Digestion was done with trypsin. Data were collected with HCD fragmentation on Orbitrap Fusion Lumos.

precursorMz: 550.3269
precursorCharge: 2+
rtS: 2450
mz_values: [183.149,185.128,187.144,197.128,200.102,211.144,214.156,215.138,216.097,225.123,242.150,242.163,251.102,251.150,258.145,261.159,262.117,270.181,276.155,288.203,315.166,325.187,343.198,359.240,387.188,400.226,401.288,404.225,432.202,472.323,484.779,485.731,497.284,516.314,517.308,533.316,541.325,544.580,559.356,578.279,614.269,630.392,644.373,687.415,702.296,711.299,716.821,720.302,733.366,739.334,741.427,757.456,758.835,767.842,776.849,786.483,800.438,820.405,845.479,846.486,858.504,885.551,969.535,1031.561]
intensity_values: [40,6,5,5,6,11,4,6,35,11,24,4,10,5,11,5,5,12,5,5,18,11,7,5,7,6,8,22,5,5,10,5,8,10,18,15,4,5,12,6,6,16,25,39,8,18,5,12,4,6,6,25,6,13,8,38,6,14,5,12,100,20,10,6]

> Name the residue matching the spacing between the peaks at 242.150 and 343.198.
Observed 101.048, residue mass 101.048, matched to threonine (T).

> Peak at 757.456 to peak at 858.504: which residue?
That is a gap of 101.048, so it matches threonine (T) (residue mass 101.048).

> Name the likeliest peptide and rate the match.
LQTIQDLIR
ID confidence: 99%

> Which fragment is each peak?
858.50 = y7, 757.46 = y6, 644.37 = y5, 242.15 = b2, 225.12 = b2-NH3, 325.19 = b3-H2O, 969.54 = y8-NH3, 516.31 = y4, 484.78 = y8-H2O++, 401.29 = y3, 343.20 = b3, 288.20 = y2, 214.16 = a2, 541.33 = p-H2O++

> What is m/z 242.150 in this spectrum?
m/z 242.150 is b2: the first 2 residues (LQ), charge 1+.

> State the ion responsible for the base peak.
What appears at m/z 858.504 is y7, namely the last 7 residues (TIQDLIR), charge 1+.

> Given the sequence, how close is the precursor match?
We calculate m/z 550.3271, so the error is -0.4 ppm.